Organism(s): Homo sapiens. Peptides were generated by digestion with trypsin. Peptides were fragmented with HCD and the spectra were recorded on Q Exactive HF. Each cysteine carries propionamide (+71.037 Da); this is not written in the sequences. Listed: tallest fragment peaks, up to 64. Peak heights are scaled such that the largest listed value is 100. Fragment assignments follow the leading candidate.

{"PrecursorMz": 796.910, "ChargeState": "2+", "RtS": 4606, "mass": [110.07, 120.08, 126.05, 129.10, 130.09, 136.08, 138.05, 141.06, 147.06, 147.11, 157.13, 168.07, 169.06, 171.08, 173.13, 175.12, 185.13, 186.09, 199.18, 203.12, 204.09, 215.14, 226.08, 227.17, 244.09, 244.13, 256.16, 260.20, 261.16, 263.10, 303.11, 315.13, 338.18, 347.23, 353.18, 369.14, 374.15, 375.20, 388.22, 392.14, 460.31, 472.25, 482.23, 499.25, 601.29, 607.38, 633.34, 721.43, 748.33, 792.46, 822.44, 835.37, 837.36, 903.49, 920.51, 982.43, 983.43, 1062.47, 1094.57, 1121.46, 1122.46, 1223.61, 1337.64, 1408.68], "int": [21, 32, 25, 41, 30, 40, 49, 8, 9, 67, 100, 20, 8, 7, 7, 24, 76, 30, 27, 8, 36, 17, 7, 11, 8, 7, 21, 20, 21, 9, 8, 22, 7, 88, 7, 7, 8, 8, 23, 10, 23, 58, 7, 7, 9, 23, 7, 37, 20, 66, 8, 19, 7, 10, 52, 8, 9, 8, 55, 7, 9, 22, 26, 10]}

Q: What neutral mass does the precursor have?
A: Using (m/z − 1.00728) × 2, the mass is 1591.805 Da.

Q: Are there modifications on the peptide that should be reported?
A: None.

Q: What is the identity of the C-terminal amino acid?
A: The residue is lysine (K).

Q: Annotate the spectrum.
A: 147.11 -> y_1, 260.20 -> y_2, 347.23 -> y_3, 460.31 -> y_4, 607.38 -> y_5, 721.43 -> y_6, 792.46 -> y_7, 920.51 -> y_8, 1094.57 -> y_9, 1223.61 -> y_10, 1337.64 -> y_11, 1408.68 -> y_12, 185.13 -> b_2, 256.16 -> b_3, 499.25 -> b_5, 129.10 -> y_1-H2O, 130.09 -> y_1-NH3, 388.22 -> y_7-NH3 2+, 903.49 -> y_8-NH3, 353.18 -> b_4-NH3, 482.23 -> b_5-NH3, 157.13 -> a_2, 186.09 -> int(AN), 226.08 -> int(NE-H2O), 244.09 -> int(NE), 303.11 -> int(CQ), 315.13 -> int(ANE), 374.15 -> int(CQA), 375.20 -> int(NFI), 120.08 -> Imm-F

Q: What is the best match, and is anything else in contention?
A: AIANECQANFISIK [very high, 99%]

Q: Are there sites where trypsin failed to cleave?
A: No site was missed.